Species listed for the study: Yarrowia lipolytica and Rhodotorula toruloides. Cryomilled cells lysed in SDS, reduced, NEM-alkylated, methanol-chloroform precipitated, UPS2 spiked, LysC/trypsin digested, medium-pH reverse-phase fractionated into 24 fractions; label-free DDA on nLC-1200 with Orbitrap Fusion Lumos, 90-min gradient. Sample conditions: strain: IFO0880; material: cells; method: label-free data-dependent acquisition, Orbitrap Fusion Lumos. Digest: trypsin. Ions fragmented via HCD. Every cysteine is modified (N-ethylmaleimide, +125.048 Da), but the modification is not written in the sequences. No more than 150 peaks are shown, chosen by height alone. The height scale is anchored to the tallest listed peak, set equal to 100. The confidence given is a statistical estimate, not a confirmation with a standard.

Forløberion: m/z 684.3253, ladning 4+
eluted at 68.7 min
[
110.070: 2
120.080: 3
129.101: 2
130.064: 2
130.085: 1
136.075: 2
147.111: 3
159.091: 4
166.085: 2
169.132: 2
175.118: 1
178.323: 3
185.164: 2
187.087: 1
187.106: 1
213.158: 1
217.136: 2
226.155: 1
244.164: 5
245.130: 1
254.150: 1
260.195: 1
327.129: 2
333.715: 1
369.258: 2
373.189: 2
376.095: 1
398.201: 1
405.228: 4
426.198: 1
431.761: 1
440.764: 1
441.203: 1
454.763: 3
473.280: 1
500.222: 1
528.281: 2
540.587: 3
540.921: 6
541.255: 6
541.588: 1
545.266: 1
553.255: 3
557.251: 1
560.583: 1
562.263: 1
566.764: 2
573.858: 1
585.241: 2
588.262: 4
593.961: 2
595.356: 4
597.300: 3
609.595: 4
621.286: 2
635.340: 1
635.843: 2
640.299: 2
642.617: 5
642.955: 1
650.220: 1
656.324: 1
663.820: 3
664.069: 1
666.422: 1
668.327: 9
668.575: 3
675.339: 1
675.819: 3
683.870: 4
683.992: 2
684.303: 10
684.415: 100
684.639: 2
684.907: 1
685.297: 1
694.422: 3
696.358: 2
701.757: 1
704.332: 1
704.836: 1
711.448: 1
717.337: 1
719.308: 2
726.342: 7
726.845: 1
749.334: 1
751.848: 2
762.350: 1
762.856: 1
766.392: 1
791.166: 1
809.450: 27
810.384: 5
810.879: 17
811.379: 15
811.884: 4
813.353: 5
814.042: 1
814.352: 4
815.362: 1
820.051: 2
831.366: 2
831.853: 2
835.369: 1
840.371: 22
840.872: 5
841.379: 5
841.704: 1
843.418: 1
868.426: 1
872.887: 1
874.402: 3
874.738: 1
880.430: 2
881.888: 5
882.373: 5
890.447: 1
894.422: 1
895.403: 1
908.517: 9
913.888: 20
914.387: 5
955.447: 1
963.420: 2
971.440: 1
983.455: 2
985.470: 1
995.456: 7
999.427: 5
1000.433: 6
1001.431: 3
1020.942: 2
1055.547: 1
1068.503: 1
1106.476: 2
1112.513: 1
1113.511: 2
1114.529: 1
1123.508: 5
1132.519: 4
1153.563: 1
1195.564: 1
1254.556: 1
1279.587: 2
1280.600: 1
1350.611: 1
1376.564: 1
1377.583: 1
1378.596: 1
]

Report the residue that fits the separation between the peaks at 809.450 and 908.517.
For a gap of 99.067, the match is valine (V), with residue mass 99.068.

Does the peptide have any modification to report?
Yes, the peptide carries oxidation on M9.

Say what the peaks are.
110.070: immonium H
120.080: immonium F
129.101: y1-H2O
130.085: y1-NH3
147.111: y1
185.164: a2
213.158: b2
260.195: y2
369.258: b3
376.095: internal M[Oxidation]C
405.228: b7++
454.763: b8++
528.281: b9++
560.583: y13+++
566.764: y9++
595.356: b5
609.595: y14+++
640.299: y10++
642.617: y15+++
642.955: y15+++ 13C
668.327: precursor-CH4SO++++
668.575: precursor-CH4SO++++ 13C
675.819: y11++
694.422: b6
717.337: y12-H2O++
726.342: y12++
726.845: y12++ 13C
766.392: y6
809.450: b7
831.366: y13-H2O++
831.853: y13-NH3++
840.371: y13++
840.872: y13++ 13C
841.379: y13++ 13C2
874.402: y21+++
874.738: y21+++ 13C
880.430: y7
881.888: y14-CH4SO++
908.517: b8
913.888: y14++
914.387: y14++ 13C
963.420: y15++
995.456: y8
1020.942: y16++
1055.547: b9
1114.529: y9-H2O
1132.519: y9
1279.587: y10
1280.600: y10 13C
1350.611: y11

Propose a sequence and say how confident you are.
LVRPEVDVM[Oxidation]CTAFHDNEETFLK
Chance of being right: 0.99

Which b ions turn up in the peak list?
b2, b3, b5, b6, b7, b8 and b9.